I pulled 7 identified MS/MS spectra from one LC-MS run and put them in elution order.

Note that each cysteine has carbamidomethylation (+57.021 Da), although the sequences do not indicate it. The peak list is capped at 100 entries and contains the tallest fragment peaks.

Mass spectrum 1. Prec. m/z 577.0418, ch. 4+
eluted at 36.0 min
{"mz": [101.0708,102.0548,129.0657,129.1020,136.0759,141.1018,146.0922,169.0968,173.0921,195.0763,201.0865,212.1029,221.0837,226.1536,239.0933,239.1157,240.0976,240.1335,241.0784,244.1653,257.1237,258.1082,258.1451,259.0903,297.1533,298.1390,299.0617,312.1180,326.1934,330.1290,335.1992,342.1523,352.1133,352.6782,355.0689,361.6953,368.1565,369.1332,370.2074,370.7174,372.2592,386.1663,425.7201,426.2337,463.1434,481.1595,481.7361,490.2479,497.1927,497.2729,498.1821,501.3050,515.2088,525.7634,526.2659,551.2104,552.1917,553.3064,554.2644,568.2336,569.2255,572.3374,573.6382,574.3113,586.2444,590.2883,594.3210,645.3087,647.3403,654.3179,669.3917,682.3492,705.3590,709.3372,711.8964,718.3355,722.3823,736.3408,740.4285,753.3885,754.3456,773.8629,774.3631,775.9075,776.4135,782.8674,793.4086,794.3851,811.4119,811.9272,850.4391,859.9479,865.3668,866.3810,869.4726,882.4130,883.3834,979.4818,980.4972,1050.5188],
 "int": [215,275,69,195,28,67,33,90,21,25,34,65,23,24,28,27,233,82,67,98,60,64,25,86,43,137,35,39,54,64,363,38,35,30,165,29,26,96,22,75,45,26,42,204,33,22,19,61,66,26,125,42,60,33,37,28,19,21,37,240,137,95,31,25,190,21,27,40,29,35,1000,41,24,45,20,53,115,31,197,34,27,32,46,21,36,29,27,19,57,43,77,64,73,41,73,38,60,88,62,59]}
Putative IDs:
  QQEEAPAEKPAQQEAPAEKPK with an M+1 precursor: high
Formula: C98H158N28O36; Residues the ladder does not order: P6-A7, P10-A11, P20-K21
Fragment ions:
* 244.1653 = y2
* 372.2592 = y3
* 501.3050 = y4
* 572.3374 = y5
* 669.3917 = y6
* 335.1992 = y6^2
* 740.4285 = y7
* 370.7174 = y7^2
* 869.4726 = y8
* 647.3403 = y12^2
* 775.9075 = y14^2
* 859.9479 = y16^2
* 573.6382 = y16^3
* 257.1237 = b2
* 386.1663 = b3
* 515.2088 = b4
* 586.2444 = b5
* 754.3456 = b7
* 883.3834 = b8
* 590.2883 = b11^2
* 654.3179 = b12^2
* 718.3355 = b13^2
* 782.8674 = b14^2
* 129.1020 = y1-H2O
* 226.1536 = y2-H2O
* 326.1934 = y6-H2O^2
* 426.2337 = y8-H2O^2
* 980.4972 = y9-NH3
* 239.1157 = b2-H2O
* 240.0976 = b2-NH3
* 368.1565 = b3-H2O
* 497.1927 = b4-H2O
* 498.1821 = b4-NH3
* 568.2336 = b5-H2O
* 569.2255 = b5-NH3
* 865.3668 = b8-H2O
* 645.3087 = b12-H2O^2
* 709.3372 = b13-H2O^2
* 773.8629 = b14-H2O^2
* 101.0708 = a1
* 141.1018 = int. AP-CO
* 169.0968 = int. AP
* 173.0921 = int. EA-CO
* 201.0865 = int. EA
* 240.1335 = int. APA
* 258.1082 = int. QE
* 258.1451 = int. EK
* 259.0903 = int. EE
* 297.1533 = int. PAQ
* 298.1390 = int. EAP
* 312.1180 = int. EEA-H2O
* 330.1290 = int. EEA
* 594.3210 = int. PAEKPA
* 102.0548 = Imm-E
* 774.3631 = b14-H2O^2 M+1
* 776.4135 = y14^2 M+1

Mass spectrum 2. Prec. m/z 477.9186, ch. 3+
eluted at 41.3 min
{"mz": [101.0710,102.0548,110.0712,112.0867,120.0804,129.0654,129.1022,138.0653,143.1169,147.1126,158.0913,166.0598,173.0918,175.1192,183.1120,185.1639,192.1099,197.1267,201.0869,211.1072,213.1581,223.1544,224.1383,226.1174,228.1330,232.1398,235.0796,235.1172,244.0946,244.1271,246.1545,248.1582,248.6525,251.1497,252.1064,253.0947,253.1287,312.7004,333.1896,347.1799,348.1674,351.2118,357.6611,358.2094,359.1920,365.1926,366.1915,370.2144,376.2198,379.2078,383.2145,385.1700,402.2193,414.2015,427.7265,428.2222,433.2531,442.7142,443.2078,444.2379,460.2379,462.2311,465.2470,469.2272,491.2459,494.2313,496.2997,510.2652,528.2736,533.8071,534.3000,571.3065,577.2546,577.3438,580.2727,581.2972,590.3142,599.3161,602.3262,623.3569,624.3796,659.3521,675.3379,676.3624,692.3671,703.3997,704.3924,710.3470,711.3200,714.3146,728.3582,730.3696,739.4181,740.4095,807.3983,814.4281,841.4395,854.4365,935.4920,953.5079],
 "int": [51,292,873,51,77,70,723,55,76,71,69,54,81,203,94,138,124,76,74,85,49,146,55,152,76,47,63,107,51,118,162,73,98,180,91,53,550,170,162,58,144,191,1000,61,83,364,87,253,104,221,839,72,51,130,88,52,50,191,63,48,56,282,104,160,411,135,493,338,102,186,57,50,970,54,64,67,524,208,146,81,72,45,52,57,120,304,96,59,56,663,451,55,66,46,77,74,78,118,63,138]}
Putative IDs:
  KNTPSAEIVDQTK with an M+1 precursor: high
Formula: C60H103N17O23; Residues the ladder does not order: K1-S5
Fragment ions:
* 147.1126 = y1
* 248.1582 = y2
* 376.2198 = y3
* 491.2459 = y4
* 590.3142 = y5
* 703.3997 = y6
* 528.2736 = b5
* 599.3161 = b6
* 728.3582 = b7
* 841.4395 = b8
* 129.1022 = y1-H2O
* 358.2094 = y3-H2O
* 359.1920 = y3-NH3
* 814.4281 = y7-H2O
* 226.1174 = b2-NH3
* 510.2652 = b5-H2O
* 581.2972 = b6-H2O
* 710.3470 = b7-H2O
* 101.0710 = Imm-Q
* 102.0548 = Imm-E

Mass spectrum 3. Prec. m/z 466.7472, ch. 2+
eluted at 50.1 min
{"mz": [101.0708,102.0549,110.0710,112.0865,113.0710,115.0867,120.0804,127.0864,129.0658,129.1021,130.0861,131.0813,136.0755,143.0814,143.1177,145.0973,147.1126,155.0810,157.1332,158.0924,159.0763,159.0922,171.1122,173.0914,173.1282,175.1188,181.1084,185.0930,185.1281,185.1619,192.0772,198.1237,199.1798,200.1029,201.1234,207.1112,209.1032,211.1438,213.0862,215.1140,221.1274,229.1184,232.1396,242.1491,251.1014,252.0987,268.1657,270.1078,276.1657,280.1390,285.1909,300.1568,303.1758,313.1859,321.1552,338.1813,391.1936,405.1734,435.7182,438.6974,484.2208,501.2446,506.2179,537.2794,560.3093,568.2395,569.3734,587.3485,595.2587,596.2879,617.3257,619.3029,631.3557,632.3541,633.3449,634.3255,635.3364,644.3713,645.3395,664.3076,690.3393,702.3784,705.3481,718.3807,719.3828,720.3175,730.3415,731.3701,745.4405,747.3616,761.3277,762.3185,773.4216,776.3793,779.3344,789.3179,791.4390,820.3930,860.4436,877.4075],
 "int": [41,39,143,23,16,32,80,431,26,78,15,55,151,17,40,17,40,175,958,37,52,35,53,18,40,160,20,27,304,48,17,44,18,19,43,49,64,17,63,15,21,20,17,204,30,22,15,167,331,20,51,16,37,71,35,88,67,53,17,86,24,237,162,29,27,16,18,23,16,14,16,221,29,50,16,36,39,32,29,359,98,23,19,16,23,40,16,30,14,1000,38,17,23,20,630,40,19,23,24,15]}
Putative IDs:
  ALGAIDDTR with an M+1 precursor: high
Formula: C38H66N12O15; Residues the ladder does not order: none
Fragment ions:
* 175.1188 = y1
* 276.1657 = y2
* 391.1936 = y3
* 506.2179 = y4
* 619.3029 = y5
* 690.3393 = y6
* 747.3616 = y7
* 860.4436 = y8
* 185.1281 = b2
* 242.1491 = b3
* 313.1859 = b4
* 158.0924 = y1-NH3
* 730.3415 = y7-NH3
* 157.1332 = a2
* 285.1909 = a4
* 101.0708 = int. GA-CO
* 129.0658 = int. GA
* 143.1177 = int. LG-CO
* 171.1122 = int. LG
* 201.1234 = int. ID-CO
* 229.1184 = int. ID
* 300.1568 = int. AID
* 112.0865 = Imm-R-NH3

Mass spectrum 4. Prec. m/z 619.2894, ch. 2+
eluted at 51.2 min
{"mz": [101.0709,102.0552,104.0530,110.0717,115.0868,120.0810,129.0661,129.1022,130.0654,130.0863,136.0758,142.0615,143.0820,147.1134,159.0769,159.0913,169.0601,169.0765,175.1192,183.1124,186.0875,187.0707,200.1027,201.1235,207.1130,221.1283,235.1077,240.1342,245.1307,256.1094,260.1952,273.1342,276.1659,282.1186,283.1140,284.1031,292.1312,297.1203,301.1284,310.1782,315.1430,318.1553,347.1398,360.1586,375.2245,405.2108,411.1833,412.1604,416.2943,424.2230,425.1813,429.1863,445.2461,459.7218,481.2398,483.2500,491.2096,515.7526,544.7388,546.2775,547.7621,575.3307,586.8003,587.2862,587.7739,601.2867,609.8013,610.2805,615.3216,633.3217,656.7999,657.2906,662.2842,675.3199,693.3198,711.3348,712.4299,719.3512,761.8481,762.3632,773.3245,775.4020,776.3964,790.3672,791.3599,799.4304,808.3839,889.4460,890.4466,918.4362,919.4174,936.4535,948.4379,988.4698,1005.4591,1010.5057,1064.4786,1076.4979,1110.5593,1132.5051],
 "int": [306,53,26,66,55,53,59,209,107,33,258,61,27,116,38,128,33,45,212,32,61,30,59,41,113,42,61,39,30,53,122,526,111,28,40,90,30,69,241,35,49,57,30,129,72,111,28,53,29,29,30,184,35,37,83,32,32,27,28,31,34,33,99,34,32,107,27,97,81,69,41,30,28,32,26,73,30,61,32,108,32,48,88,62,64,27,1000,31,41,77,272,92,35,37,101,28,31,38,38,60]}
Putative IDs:
  NWQPTEGNYK with an M+1 precursor: high
Formula: C55H77N15O18; Residues the ladder does not order: N1-W2
Fragment ions:
* 147.1134 = y1
* 310.1782 = y2
* 424.2230 = y3
* 481.2398 = y4
* 610.2805 = y5
* 711.3348 = y6
* 808.3839 = y7
* 936.4535 = y8
* 301.1284 = b2
* 429.1863 = b3
* 129.1022 = y1-H2O
* 130.0863 = y1-NH3
* 693.3198 = y6-H2O
* 790.3672 = y7-H2O
* 791.3599 = y7-NH3
* 918.4362 = y8-H2O
* 919.4174 = y8-NH3
* 459.7218 = y8-H2O^2
* 283.1140 = b2-H2O
* 284.1031 = b2-NH3
* 411.1833 = b3-H2O
* 412.1604 = b3-NH3
* 273.1342 = a2
* 159.0769 = int. EG-CO
* 169.0601 = int. EG-H2O
* 187.0707 = int. EG
* 315.1430 = int. WQ
* 662.2842 = int. PTEGNY
* 101.0709 = Imm-Q
* 102.0552 = Imm-E
* 136.0758 = Imm-Y
* 159.0913 = Imm-W

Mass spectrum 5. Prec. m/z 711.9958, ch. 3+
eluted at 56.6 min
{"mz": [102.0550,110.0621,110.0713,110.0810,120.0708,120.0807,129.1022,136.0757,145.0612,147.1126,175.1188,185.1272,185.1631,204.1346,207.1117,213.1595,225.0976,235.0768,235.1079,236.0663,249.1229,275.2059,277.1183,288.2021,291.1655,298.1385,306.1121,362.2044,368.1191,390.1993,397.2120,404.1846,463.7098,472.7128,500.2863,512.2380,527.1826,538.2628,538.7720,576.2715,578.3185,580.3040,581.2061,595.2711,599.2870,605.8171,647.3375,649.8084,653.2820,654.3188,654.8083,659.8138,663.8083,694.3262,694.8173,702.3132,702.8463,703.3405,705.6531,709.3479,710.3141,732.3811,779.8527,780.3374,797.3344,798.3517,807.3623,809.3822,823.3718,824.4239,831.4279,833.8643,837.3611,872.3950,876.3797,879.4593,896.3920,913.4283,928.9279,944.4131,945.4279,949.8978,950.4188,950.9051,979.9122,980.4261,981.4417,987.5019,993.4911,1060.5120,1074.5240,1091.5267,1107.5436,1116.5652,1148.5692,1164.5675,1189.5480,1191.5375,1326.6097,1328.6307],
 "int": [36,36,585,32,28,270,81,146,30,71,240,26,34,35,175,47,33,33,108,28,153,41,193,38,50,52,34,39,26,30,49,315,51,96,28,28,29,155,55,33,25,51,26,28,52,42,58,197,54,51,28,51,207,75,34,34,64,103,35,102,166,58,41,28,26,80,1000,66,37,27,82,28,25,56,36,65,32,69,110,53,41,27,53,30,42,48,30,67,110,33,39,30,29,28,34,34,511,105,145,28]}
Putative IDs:
  FELADRSPASDHPGDAYER with an M+1 precursor: high
Formula: C91H133N27O33; Residues the ladder does not order: F1-E2, A4-D5, S7-A9, Y17-E18
Fragment ions:
* 175.1188 = y1
* 538.2628 = y4
* 653.2820 = y5
* 710.3141 = y6
* 807.3623 = y7
* 404.1846 = y7^2
* 944.4131 = y8
* 472.7128 = y8^2
* 872.3950 = y16^2
* 928.9279 = y17^2
* 277.1183 = b2
* 390.1993 = b3
* 576.2715 = b5
* 732.3811 = b6
* 987.5019 = b9
* 1074.5240 = b10
* 1189.5480 = b11
* 595.2711 = b11^2
* 1326.6097 = b12
* 663.8083 = b12^2
* 798.3517 = b15^2
* 833.8643 = b16^2
* 979.9122 = b18^2
* 463.7098 = y8-H2O^2
* 654.8083 = b12-H2O^2
* 703.3405 = b13-H2O^2
* 249.1229 = a2
* 362.2044 = a3
* 705.6531 = precursor-H2O^3
* 185.1272 = int. LA
* 207.1117 = int. AY-CO
* 235.1079 = int. AY
* 102.0550 = Imm-E
* 110.0713 = Imm-H
* 120.0807 = Imm-F
* 136.0757 = Imm-Y

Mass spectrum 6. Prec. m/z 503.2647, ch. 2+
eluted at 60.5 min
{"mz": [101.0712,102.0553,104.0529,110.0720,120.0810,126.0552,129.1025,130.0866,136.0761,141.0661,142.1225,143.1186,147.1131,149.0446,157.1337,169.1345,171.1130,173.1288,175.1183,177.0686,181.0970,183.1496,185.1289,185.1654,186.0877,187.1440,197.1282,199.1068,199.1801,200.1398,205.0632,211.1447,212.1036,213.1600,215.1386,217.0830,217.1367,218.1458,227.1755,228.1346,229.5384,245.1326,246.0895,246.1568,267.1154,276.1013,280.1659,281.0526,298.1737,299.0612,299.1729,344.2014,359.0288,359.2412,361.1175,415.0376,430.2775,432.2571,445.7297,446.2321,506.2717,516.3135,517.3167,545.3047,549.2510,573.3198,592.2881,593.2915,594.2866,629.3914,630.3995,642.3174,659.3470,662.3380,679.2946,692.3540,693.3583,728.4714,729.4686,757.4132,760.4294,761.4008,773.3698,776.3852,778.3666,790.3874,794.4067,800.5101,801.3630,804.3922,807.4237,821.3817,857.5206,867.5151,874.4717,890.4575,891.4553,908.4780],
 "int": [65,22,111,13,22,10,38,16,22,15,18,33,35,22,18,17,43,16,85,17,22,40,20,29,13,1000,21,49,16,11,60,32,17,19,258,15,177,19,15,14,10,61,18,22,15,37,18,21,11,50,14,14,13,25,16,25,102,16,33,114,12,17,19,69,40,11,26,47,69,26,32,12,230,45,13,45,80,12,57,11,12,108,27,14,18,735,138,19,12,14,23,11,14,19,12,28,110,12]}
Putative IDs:
  TIMNDALAR with an M+1 precursor: high
Formula: C41H73N13O14S; Residues the ladder does not order: T1-I2
Fragment ions:
* 175.1183 = y1
* 246.1568 = y2
* 359.2412 = y3
* 430.2775 = y4
* 545.3047 = y5
* 659.3470 = y6
* 790.3874 = y7
* 215.1386 = b2
* 642.3174 = y6-NH3
* 197.1282 = b2-H2O
* 187.1440 = a2
* 157.1337 = int. AL-CO
* 185.1289 = int. AL
* 217.1367 = int. IM-CO
* 245.1326 = int. IM
* 246.0895 = int. MN
* 361.1175 = int. MND
* 104.0529 = Imm-M

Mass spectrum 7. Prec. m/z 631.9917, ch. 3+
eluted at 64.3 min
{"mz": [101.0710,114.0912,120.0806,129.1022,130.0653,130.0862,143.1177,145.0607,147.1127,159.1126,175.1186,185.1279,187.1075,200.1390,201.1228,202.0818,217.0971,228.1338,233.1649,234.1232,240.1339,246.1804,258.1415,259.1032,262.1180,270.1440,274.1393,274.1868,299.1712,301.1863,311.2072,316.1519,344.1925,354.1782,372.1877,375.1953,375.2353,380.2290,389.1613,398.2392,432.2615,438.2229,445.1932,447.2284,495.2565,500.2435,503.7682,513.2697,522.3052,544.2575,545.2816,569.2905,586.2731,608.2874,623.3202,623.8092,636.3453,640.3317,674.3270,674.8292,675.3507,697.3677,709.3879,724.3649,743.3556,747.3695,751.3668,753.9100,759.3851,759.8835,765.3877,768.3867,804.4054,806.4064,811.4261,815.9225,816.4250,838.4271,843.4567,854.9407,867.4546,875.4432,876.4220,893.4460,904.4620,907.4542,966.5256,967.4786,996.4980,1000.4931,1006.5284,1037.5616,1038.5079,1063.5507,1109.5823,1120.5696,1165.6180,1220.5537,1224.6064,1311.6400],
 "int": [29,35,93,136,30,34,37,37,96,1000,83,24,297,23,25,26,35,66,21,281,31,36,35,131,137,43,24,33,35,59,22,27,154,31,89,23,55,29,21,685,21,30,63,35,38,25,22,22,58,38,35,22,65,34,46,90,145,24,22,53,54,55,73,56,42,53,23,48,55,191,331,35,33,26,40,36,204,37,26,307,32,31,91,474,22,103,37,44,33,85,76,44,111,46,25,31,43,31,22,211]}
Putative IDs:
  NFIAVKDDNKDAEWVK with an M+2 precursor: fairly high
Formula: C85H130N22O27; Residues the ladder does not order: N1-F2, A4-V5, K6-D8, N9-K10, D11-E13
Fragment ions:
* 147.1127 = y1
* 246.1804 = y2
* 432.2615 = y3
* 747.3695 = y6
* 495.2565 = y8^2
* 674.3270 = y11^2
* 759.3851 = y13^2
* 815.9225 = y14^2
* 262.1180 = b2
* 375.1953 = b3
* 129.1022 = y1-H2O
* 130.0862 = y1-NH3
* 544.2575 = y9-NH3^2
* 500.2435 = b9-H2O^2
* 234.1232 = a2
* 120.0806 = Imm-F
* 674.8292 = y11^2 M+1
* 759.8835 = y13^2 M+1
* 816.4250 = y14^2 M+1

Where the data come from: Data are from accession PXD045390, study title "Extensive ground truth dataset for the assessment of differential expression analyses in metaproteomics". The enzyme used for digestion was trypsin. Instrument: Orbitrap Exploris 480; fragmentation: HCD.